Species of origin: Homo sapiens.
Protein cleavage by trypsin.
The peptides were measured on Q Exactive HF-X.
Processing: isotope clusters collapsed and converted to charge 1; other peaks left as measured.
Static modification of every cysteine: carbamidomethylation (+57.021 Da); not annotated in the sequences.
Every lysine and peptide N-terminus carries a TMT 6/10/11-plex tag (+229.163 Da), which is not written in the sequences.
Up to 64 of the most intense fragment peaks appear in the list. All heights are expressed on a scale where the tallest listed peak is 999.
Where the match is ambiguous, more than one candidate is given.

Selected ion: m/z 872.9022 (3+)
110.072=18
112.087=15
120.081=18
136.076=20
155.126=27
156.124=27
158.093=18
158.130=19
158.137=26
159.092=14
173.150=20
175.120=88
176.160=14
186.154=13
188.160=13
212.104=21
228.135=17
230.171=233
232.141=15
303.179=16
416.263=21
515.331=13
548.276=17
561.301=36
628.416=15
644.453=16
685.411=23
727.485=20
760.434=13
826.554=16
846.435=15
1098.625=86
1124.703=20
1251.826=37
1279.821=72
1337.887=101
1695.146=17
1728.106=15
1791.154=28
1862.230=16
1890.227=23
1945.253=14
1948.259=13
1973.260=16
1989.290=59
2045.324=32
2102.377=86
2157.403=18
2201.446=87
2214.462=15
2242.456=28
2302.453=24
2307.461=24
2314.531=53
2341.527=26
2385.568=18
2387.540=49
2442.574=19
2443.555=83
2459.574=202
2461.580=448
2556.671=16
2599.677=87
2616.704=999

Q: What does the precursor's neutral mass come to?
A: Take the m/z, subtract 1.00728, multiply what remains by 3, and you get 2615.685 Da.

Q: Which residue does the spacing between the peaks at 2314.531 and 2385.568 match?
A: The gap equals 71.037 and corresponds to alanine (A), which has a residue mass of 71.037.

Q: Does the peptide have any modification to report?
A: No.

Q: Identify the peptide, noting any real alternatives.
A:
1. GKFMKPGKVVLVLAGR, almost certain

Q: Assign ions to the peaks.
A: 175.120 is y1 +R, 232.141 is y2 +G, 303.179 is y3 +A, 416.263 is y4 +L, 515.331 is y5 +V, 628.416 is y6 +L, 727.485 is y7 +V, 826.554 is y8 +V, 1337.887 is y11 +PGK, 1695.146 is y12 +K, 1973.260 is y14 +FM, 644.453 is b2 +GK, 1279.821 is b5 +FMK, 1791.154 is b8 +PGK, 1890.227 is b9 +V, 1989.290 is b10 +V, 2102.377 is b11 +L, 2201.446 is b12 +V, 2314.531 is b13 +L, 2385.568 is b14 +A, 2442.574 is b15 +G, 158.093 is y1-NH3, 1251.826 is a5, 1862.230 is a9, 2616.704 is parent, 112.087 is imm. R-NH3, 120.081 is imm. F, 230.171 is cleaved tag